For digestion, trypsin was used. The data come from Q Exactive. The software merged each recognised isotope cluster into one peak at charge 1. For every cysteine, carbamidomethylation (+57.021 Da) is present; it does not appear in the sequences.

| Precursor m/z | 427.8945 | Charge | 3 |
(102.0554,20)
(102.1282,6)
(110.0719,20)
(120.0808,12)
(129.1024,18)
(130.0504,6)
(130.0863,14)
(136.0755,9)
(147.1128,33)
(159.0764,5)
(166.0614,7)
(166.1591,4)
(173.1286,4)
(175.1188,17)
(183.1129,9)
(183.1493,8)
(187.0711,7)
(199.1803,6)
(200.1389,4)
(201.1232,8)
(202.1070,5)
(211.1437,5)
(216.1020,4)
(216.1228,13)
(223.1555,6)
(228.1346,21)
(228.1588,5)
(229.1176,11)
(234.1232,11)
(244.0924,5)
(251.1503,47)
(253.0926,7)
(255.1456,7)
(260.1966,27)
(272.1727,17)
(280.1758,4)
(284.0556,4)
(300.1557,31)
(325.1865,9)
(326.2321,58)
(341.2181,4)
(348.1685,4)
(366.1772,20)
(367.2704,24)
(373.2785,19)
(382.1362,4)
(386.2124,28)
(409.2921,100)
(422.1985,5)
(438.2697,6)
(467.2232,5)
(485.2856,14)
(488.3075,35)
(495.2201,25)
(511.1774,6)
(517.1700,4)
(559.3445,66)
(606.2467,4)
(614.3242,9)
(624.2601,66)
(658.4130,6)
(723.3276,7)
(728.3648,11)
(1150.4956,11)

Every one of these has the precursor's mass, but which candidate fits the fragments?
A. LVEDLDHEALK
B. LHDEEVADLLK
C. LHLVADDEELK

LHDEEVADLLK, candidate B. Matched b and y ions per candidate: 2 for A, 12 for B and 4 for C.

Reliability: 99%
What each peak is: immonium E at 102.0554, immonium H at 110.0719, y1-H2O at 129.1024, y1-NH3 at 130.0863, y1 at 147.1128, internal AD-CO at 159.0764, internal AD at 187.0711, internal EV-CO at 201.1232, a2 at 223.1555, internal EV at 229.1176, b2 at 251.1503, internal HD at 253.0926, y2 at 260.1966, y5(2+) at 280.1758, internal EVA at 300.1557, b3-H2O at 348.1685, b3 at 366.1772, y3 at 373.2785, internal HDE at 382.1362, a4 at 467.2232, y4 at 488.3075, b4 at 495.2201, internal HDEE at 511.1774, y5 at 559.3445, b5-H2O at 606.2467, b5 at 624.2601, y6 at 658.4130, b6 at 723.3276